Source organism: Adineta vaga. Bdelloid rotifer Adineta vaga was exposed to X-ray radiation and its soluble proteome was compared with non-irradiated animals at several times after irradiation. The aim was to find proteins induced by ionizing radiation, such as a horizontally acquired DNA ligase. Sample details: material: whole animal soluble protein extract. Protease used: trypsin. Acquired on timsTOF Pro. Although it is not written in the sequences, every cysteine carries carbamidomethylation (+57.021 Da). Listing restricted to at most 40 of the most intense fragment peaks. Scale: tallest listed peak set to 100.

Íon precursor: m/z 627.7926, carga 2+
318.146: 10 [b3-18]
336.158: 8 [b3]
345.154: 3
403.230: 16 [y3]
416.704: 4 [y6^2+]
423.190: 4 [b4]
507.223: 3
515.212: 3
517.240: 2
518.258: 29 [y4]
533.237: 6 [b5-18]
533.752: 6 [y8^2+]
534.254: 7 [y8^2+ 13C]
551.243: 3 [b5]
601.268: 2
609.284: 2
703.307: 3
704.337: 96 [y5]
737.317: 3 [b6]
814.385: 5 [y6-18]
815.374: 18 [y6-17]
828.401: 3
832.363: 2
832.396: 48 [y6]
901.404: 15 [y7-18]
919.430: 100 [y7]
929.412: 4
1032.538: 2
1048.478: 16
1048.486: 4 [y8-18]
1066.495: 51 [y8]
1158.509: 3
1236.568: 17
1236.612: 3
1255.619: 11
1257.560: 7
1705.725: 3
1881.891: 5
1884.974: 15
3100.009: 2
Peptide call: STFSQWDLDR
Chance of being right: 0.99
Molecular formula: C55H79N15O19 | Theoretical neutral mass: 1253.5677 Da | Backbone bonds with an ion: 6 of 9 | Observed mass: 1253.571 Da